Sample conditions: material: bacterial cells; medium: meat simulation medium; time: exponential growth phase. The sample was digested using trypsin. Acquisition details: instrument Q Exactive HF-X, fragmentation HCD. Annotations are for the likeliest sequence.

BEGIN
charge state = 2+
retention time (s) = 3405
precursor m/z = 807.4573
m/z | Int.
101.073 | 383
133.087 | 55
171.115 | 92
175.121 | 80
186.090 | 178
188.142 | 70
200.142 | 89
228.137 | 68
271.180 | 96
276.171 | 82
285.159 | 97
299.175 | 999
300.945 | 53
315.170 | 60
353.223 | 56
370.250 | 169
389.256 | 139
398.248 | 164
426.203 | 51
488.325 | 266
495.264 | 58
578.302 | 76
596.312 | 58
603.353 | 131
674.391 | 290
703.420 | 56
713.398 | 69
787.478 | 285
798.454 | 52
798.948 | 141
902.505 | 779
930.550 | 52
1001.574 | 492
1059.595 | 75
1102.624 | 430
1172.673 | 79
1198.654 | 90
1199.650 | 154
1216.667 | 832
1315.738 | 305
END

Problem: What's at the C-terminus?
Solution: Arginine, symbol R.

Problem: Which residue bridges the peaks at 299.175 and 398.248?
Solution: The distance between the peaks is 99.073, which fits the residue mass of valine (V), 99.068.

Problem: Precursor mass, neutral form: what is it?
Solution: The expression (m/z − 1.00728) × 2 evaluates to 1612.900 Da.

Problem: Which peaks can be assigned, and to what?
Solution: b3 = 299.175, y11 = 1216.667, y8 = 902.505, y9 = 1001.574, y10 = 1102.624, imm. Q = 101.073, y12 = 1315.738, y6 = 674.391, y7 = 787.478, y4 = 488.325, GQ internal = 186.090, a4 = 370.250, b4 = 398.248, y11-17 = 1199.650, p-17^2+ = 798.948, y3 = 389.256, y5 = 603.353, GQV internal = 285.159, a3 = 271.180, b2 = 171.115, y11-18 = 1198.654, QV-28 internal = 200.142, y2 = 276.171, y1 = 175.121, y13-18^2+ = 713.398, QV internal = 228.137, VNT internal = 315.170, b6-17 = 596.312, b5-17 = 495.264, p-18^2+ = 798.454

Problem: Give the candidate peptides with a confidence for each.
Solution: IGQVNTVDIADVLTR
Est. probability: 99%
Probably mixed in: QNSILENITSVQLR/2 at m/z 807.96, with y6 = 703.420, y8 = 930.550, y9 = 1059.595, y10 = 1172.673